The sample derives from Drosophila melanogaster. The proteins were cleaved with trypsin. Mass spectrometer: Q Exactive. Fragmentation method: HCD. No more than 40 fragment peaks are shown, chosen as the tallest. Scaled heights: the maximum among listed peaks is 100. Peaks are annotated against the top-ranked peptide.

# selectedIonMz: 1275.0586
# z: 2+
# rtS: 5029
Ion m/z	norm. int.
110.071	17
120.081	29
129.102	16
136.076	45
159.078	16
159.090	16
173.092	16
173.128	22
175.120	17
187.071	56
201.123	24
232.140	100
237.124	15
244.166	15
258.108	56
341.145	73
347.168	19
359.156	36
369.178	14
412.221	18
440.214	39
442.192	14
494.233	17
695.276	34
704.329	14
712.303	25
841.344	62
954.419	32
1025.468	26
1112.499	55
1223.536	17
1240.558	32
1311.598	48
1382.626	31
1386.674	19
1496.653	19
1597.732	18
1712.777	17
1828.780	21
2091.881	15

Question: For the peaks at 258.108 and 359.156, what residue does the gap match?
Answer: Between the peaks lies a gap of 101.048, matching threonine (T), for which the residue mass is 101.048.

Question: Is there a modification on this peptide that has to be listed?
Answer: Yes, the peptide is modified: dioxidation on W19.

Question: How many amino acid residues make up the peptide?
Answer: The peptide is 23 residues long.

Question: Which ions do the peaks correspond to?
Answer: 175.12 -> y1 +R, 232.14 -> y2 +G, 347.17 -> y3 +D, 494.23 -> y4 +F, 712.30 -> y5 +W(diox), 841.34 -> y6 +E, 954.42 -> y7 +I, 1025.47 -> y8 +A, 1112.50 -> y9 +S, 1240.56 -> y10 +Q, 1311.60 -> y11 +A, 1382.63 -> y12 +A, 1496.65 -> y13 +N, 1597.73 -> y14 +T, 2091.88 -> y18, 187.07 -> b2 +GE, 258.11 -> b3 +A, 359.16 -> b4 +T, 695.28 -> y5-NH3, 1223.54 -> y10-NH3, 341.15 -> b4-H2O, 440.21 -> b5-H2O, 704.33 -> b7-H2O, 159.08 -> a2, 173.09 -> internal AT, 173.13 -> internal TV-CO, 201.12 -> internal TV, 120.08 -> imm. F, 136.08 -> imm. Y, 159.09 -> imm. W

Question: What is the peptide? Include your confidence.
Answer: GEATVTYDDTNAAQSAIEW(diox)FDGR
Certainty: fairly confident

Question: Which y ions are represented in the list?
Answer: y1, y2, y3, y4, y5, y6, y7, y8, y9, y10, y11, y12, y13, y14 and y18.

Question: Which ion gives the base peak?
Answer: The peak at m/z 232.140 comes from y2, that is, the last 2 residues (GR), charge 1+.

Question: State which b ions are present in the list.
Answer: b2, b3 and b4.

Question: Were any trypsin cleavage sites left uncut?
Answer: None.